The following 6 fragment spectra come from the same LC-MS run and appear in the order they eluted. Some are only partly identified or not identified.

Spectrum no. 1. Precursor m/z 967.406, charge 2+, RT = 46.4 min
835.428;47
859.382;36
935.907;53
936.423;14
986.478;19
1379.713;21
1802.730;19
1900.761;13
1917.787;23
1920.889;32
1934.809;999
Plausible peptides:
1. HIFSEDTSDFSGM[+15.9949]SETK, 60%
Peaks accounted for: -

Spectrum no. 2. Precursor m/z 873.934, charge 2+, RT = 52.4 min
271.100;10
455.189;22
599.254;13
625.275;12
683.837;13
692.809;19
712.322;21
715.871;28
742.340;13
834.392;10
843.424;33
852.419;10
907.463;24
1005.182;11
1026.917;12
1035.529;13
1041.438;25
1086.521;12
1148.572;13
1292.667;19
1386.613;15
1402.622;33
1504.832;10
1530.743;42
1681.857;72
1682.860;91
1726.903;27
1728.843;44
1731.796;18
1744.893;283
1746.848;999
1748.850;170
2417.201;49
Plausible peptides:
1. SETHGSLEEAM[+15.9949]LTVVK, 90%
Peaks accounted for:
* 1035.53 = y9
* 1292.67 = y12
* 1530.74 = y14
* 455.19 = b4
* 712.32 = b7
* 1041.44 = b10
* 1402.62 = b13
* 692.81 = b13-H2O(2+)
* 742.34 = b14-H2O(2+)
* 1746.85 = p

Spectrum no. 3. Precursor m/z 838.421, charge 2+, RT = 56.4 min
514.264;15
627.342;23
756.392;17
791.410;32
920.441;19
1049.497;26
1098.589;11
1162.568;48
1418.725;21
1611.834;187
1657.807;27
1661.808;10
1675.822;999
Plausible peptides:
1. AGEAGKLEEVM[+15.9949]QELR, 90%
Peaks accounted for:
* 791.41 = y6
* 920.44 = y7
* 1049.50 = y8
* 1162.57 = y9
* 1418.73 = y12
* 514.26 = b6
* 627.34 = b7
* 756.39 = b8
* 1675.82 = p

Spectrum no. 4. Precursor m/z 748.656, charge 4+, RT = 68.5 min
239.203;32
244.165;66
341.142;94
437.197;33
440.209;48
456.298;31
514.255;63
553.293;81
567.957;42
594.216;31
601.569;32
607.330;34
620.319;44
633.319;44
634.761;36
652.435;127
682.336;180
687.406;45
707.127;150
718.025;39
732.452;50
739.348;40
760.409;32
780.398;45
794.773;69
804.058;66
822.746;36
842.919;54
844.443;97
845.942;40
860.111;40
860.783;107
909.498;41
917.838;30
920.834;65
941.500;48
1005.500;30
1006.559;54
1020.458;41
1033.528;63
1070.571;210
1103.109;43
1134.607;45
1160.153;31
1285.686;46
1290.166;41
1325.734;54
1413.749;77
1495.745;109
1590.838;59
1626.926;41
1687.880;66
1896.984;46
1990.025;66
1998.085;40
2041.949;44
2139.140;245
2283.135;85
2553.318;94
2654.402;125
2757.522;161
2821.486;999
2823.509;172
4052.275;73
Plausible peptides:
1. GLPAGDVLEPVQKPHEGPGEM[+15.9949]GKPVVIPK, 90%
Peaks accounted for:
* 244.17 = y2
* 652.44 = y6
* 1590.84 = y15
* 1687.88 = y16
* 844.44 = y16(2+)
* 1070.57 = y20(2+)
* 794.77 = y22(3+)
* 2821.49 = y27
* 1290.17 = y24-NH3(2+)
* 1990.03 = b20-H2O
* 341.14 = int PAGD
* 553.29 = int PAGDVL

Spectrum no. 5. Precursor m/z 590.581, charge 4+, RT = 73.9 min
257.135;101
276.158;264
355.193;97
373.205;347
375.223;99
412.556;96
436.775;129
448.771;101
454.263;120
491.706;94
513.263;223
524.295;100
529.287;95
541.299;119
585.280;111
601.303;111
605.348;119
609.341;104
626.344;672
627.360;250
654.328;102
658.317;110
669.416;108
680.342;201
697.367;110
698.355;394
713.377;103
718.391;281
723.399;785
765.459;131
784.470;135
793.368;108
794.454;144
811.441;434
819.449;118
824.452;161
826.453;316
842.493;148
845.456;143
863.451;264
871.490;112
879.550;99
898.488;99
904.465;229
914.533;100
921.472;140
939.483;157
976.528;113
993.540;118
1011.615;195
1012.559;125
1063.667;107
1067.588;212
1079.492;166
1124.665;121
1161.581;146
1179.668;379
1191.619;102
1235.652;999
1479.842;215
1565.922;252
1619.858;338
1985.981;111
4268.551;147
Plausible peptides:
1. LPEKETLLSLPAKDTPPGVPEK, 90%
Peaks accounted for:
* 276.16 = y2
* 373.21 = y3
* 626.34 = y6
* 723.40 = y7
* 824.45 = y8
* 939.48 = y9
* 1067.59 = y10
* 1235.65 = y12
* 412.56 = y12(3+)
* 718.39 = y14(2+)
* 811.44 = b7
* 1124.67 = b10
* 355.19 = y3-H2O
* 454.26 = y4-H2O
* 921.47 = y9-H2O
* 609.34 = y12-H2O(2+)
* 1619.86 = b15-NH3
* 513.26 = int PAKDT

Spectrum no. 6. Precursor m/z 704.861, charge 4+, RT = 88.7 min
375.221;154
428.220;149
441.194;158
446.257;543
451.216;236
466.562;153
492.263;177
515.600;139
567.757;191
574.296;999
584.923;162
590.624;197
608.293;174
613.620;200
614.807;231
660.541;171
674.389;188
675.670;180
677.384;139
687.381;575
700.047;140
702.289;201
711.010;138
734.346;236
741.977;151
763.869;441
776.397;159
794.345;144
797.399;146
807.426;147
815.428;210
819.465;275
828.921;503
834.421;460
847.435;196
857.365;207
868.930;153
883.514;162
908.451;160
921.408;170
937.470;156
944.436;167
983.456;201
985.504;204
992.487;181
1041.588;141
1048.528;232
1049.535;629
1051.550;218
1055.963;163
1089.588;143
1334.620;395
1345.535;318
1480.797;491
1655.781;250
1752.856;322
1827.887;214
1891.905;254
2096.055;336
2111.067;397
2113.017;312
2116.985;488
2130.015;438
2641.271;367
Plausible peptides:
1. KIQASTM[+15.9949]AFKQM[+15.9949]EQISQFLQAAER, 90%
Peaks accounted for:
* 574.30 = y5
* 687.38 = y6
* 1049.54 = y9
* 985.50 = y16(2+)
* 776.40 = b7
* 847.44 = b8
* 466.56 = b12(3+)
* 763.87 = b13(2+)
* 2130.02 = b18
* 428.22 = y4-H2O
* 983.46 = b17-NH3(2+)
* 2113.02 = b18-NH3

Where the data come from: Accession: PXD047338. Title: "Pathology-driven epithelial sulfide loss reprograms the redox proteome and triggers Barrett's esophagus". This sample is of Homo sapiens origin. Conditions of this sample: material: esophageal biopsy. Proteins were proteolysed with trypsin. Acquisition instrument: timsTOF Pro 2.